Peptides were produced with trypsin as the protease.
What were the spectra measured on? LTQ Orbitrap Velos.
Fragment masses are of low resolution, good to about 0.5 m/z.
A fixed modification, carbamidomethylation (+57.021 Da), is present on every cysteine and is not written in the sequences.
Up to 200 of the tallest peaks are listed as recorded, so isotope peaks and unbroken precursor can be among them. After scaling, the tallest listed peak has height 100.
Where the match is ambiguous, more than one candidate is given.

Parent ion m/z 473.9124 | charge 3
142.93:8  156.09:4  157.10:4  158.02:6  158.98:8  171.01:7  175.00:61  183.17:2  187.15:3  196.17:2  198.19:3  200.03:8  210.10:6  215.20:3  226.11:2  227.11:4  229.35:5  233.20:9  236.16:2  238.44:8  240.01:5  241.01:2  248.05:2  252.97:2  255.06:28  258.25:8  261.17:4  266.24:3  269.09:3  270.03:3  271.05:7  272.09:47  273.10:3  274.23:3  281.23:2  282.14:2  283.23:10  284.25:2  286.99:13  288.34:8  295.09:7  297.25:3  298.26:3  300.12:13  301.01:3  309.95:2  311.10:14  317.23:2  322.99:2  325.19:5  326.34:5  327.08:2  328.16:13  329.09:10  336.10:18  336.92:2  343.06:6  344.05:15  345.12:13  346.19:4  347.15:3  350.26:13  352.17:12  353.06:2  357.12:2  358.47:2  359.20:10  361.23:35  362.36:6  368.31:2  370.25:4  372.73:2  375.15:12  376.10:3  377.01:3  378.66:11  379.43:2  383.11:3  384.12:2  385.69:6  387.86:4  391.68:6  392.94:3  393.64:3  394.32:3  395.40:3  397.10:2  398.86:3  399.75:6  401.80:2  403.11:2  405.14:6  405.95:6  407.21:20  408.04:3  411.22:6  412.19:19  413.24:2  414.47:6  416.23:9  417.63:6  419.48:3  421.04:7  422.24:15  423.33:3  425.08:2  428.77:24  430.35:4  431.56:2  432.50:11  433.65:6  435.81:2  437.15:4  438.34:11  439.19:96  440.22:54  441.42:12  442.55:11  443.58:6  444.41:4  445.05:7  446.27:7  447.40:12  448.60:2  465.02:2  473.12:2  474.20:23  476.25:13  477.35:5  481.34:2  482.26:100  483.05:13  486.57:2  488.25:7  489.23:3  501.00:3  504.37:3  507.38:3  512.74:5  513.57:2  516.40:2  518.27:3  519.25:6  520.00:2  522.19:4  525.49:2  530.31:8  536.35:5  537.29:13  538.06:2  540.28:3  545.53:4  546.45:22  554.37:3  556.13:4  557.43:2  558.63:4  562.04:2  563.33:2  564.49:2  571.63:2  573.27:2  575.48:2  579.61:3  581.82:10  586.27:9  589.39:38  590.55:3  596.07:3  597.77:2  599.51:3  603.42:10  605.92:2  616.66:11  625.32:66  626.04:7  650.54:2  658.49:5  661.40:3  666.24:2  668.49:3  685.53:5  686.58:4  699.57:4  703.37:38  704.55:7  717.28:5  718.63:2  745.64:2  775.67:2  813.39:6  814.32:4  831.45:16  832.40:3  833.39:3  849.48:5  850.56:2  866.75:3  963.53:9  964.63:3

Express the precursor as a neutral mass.
That works out to 1418.715 Da: (m/z − 1.00728) × 3.

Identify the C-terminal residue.
Arginine, i.e. R.

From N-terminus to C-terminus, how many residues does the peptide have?
Residue count: 13.

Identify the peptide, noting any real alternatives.
GLSAQPYNLDSVR
Certainty: high

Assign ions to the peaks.
  175.00 y1
  258.25 b3
  311.10 b4-H2O
  350.26 b7-H2O 2+
  352.17 y6 2+
  359.20 b7 2+
  361.23 y3
  362.36 y3 iso1
  407.21 b8-H2O 2+
  416.23 b8 2+
  439.19 b5-H2O
  476.25 y4
  477.35 y4 iso1
  482.26 y8 2+
  537.29 y9-H2O 2+ or b6-NH3
  546.45 y9 2+
  554.37 b6
  581.82 y10 2+
  589.39 y5
  590.55 y5 iso1
  625.32 y11 2+
  703.37 y6
  704.55 y6 iso1
  831.45 b8
  832.40 b8 iso1
  963.53 y8
  964.63 y8 iso1

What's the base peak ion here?
The identity of the m/z 482.26 peak is y8 2+: the last 8 residues (PYNLDSVR), charge 2+.